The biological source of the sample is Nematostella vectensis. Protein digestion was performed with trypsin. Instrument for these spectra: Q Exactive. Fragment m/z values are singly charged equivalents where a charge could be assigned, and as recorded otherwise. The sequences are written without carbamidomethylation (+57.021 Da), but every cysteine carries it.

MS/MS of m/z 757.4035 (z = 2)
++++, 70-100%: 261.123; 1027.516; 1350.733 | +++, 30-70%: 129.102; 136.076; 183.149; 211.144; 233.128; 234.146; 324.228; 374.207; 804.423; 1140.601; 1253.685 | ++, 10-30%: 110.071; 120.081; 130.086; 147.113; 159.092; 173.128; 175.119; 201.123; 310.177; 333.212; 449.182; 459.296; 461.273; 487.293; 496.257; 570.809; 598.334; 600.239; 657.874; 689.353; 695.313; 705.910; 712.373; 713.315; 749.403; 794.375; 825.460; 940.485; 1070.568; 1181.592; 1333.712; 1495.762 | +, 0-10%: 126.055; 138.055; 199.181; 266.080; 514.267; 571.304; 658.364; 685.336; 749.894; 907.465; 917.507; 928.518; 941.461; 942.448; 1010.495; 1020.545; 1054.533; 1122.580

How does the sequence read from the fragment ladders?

The 2+ precursor at m/z 757.4035 corresponds to a neutral mass of 1512.792 Da.

y-ion series, C-terminus onward, starting at 19.018 (water plus a proton):
y1 147.113: +128.095 = K
y2 234.146: +87.033 = S
y3 333.212: +99.066 = V
y4 461.273: +128.061 = Q
y5 598.334: +137.061 = H
y6 712.373: +114.039 = N
y7 825.460: +113.087 = L/I
y8 940.485: +115.025 = D
y9 1027.516: +87.031 = S
y10 1140.601: +113.085 = L/I
y11 1253.685: +113.084 = L/I
y12 1350.733: +97.048 = P
From the final y ion to the whole peptide (MH+): 163.07 = Y

Beginning at a proton (1.007), read the b ions from the N-terminus:
b2 261.123: +260.116 = maybe L/I + M(+15.99), or P + Y; order not shown
b3 374.207: +113.084 = L/I
b4 487.293: +113.086 = L/I
b6 689.353: +202.060 = maybe A + M, or D + S; order not shown
b? 1181.592: +492.239 = a gap, not read here
Delta mass, final b ion to full peptide (MH+ minus water): 314.20 = a gap, not read here

The spectrum matches YPLLSDINHQVSK, whose calculated mass is 1512.794 Da. Caveat: nothing in these steps tells L from I.

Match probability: 0.99
Ions assigned: 110.071: imm H | 129.102: y1-H2O | 130.086: y1-NH3 | 136.076: imm Y | 147.113: y1 | 173.128: int. LS-CO | 183.149: int. PL-CO | 201.123: int. LS | 211.144: int. PL | 233.128: a2 | 234.146: y2 | 261.123: b2 | 324.228: int. PLL | 333.212: y3 | 374.207: b3 | 459.296: a4 | 461.273: y4 | 487.293: b4 | 514.267: y9^2+ | 570.809: y10^2+ | 598.334: y5 | 689.353: b6 | 712.373: y6 | 825.460: y7 | 940.485: y8 | 1010.495: y9-NH3 | 1027.516: y9 | 1122.580: y10-H2O | 1140.601: y10 | 1181.592: b10 | 1253.685: y11 | 1333.712: y12-NH3 | 1350.733: y12